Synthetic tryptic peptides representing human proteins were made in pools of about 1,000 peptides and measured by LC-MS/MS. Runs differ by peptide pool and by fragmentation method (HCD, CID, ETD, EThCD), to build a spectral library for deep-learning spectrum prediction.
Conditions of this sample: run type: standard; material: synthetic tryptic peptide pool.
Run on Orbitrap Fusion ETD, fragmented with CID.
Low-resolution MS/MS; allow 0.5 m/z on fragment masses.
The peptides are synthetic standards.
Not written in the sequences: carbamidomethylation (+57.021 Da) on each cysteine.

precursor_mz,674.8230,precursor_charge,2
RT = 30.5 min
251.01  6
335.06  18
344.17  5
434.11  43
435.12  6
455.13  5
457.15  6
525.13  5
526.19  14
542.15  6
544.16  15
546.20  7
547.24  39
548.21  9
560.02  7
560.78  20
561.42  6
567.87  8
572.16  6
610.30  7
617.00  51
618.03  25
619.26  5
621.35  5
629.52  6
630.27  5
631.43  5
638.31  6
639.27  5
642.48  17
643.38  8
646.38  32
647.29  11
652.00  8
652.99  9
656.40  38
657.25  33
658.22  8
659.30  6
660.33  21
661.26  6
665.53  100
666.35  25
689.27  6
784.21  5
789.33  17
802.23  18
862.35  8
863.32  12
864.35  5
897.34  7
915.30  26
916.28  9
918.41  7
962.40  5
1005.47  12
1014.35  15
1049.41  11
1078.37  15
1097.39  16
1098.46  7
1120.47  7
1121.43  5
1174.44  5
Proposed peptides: {"VDESEEIIVCR": "confident"}
Calculated mass: 1347.6340 Da; Precursor mass error: -1.9 ppm; Share of listed intensity explained: 44%; Cleavages seen: 9 of 10; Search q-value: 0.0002; Precursor neutral mass: 1347.631 Da; Order not fixed by the main ion series: V1-D2
Matched peaks:
* 335.06 = y2
* 344.17 = b3
* 434.11 = y3
* 435.12 = y3+i
* 542.15 = b5-H2O
* 547.24 = y4
* 548.21 = y4+i
* 560.02 = b5
* 567.87 = y9(2+)
* 660.33 = y5
* 665.53 = prec-H2O(2+)
* 689.27 = b6
* 784.21 = b7-H2O
* 789.33 = y6
* 802.23 = b7
* 897.34 = b8-H2O
* 915.30 = b8
* 916.28 = b8+i
* 918.41 = y7
* 1005.47 = y8
* 1014.35 = b9
* 1174.44 = b10